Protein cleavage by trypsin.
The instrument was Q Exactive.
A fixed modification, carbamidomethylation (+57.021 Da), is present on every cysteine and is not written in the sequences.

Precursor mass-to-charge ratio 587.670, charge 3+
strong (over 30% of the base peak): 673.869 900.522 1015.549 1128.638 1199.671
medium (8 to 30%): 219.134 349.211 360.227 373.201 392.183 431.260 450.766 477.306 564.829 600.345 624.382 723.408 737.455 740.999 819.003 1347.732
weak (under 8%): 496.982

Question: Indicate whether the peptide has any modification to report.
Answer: No, none to report.

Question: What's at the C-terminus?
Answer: Lysine, written K.

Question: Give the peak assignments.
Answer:
ion	m/z
y3	349.21
y4	477.31
y5	624.38
y6	737.46
y7	900.52
y7^2	450.77
y8	1015.55
y9	1128.64
y9^2	564.83
y10	1199.67
y10^2	600.35
y11^2	673.87
y12^2	723.41
y6-H2O^2	360.23
internal LDY	392.18

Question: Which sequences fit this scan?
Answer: TTLVFALDYLFKTTK (99%)

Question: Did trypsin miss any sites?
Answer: 1 left uncut: after K12.

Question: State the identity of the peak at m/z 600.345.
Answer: mz=600.345; ion=y10^2; description=the last 10 residues (ALDYLFKTTK), charge 2+